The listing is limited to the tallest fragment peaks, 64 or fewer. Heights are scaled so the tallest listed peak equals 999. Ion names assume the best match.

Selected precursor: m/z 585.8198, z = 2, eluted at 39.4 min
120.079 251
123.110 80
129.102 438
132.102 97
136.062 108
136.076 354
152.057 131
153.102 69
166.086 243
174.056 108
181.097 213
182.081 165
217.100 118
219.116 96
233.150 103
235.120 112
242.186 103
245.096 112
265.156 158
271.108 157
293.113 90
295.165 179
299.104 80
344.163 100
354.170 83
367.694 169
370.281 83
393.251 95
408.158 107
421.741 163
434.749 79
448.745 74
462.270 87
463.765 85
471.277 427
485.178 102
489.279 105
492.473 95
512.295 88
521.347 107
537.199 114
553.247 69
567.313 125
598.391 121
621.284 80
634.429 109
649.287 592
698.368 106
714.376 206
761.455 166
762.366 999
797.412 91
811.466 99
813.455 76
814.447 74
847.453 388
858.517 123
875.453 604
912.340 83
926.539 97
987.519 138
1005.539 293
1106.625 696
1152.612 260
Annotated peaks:
- y1, 166.086
- y2, 265.156
- y3, 393.251
- y4, 521.347
- y5, 634.429
- y7, 926.539
- y7(2+), 463.765
- y8(2+), 512.295
- b2, 245.096
- b3, 408.158
- b4, 537.199
- b8, 1005.539
- b2-CH4SO, 181.097
- b3-CH4SO, 344.163
- b8-H2O, 987.519
- a2, 217.100
- internal-IKK, 370.281
- Imm-F, 120.079
- Imm-Y, 136.076
Interpretation: M[Oxidation]PYEIKKVF
Confidence in the match: 0.99
PTMs: oxidation on M1
Precursor error: +8.2 ppm
Explained intensity: 25%
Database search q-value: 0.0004
Protein: WD repeat-containing protein 1 (WDR1, O75083)

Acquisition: The sample is from Homo sapiens. Recorded for this sample: strain: C1R.B*35:01; material: B-lymphoblastoid cells; genotype: transfected with HLA-B*35:01; treatment: uninfected; extract: HLA class I peptides immunopurified with W6/32 antibody; fraction: pool 2. Prep note: protease digestion skipped. The peptides were measured on Q Exactive.